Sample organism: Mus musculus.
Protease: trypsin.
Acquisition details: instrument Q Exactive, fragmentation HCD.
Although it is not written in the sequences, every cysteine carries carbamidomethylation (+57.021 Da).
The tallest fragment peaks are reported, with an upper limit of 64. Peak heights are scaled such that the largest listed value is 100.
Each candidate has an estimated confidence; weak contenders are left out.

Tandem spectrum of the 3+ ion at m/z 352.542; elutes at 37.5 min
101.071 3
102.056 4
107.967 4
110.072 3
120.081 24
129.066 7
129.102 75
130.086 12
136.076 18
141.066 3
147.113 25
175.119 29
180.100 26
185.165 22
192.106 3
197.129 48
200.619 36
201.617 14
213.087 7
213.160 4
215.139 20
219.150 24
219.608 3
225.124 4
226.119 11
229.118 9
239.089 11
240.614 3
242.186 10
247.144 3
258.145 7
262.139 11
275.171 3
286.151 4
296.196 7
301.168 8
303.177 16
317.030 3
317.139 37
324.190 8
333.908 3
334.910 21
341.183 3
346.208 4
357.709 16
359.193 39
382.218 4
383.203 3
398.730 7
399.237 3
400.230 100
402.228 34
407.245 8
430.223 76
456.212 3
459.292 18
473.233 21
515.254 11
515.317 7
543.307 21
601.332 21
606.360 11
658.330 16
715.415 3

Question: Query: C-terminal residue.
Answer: Lysine, i.e. K.

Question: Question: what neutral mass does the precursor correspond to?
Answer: 1054.604 Da, where the mass equals 3 times (m/z − 1.00728).

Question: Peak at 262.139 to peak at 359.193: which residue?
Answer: Delta = 97.054; match: proline (P) (residue mass 97.053).

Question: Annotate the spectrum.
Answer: y1 +K at 147.113, y2 +D at 262.139, y3 +P at 359.193, y3^2 at 180.100, y4 +N at 473.233, y5 +K at 601.332, y5^2 at 301.168, y6^2 +L at 357.709, y7^2 +V at 407.245, y1-H2O at 129.102, y1-NH3 at 130.086, y3-H2O at 341.183, y4-NH3 at 456.212, y7-NH3^2 at 398.730, b2-H2O at 225.124, b3-H2O at 324.190, a1 at 102.056, a2 at 215.139

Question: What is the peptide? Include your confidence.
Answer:
#1 ELVLKNPDK [99%]

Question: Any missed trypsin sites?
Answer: The enzyme failed to cut after K5, giving a count of 1.

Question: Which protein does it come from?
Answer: Serine protease inhibitor A3N (Serpina3n, Q91WP6), residues 61 to 69.

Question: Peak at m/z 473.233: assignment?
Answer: m/z 473.233 is y4: the last 4 residues (NPDK), charge 1+.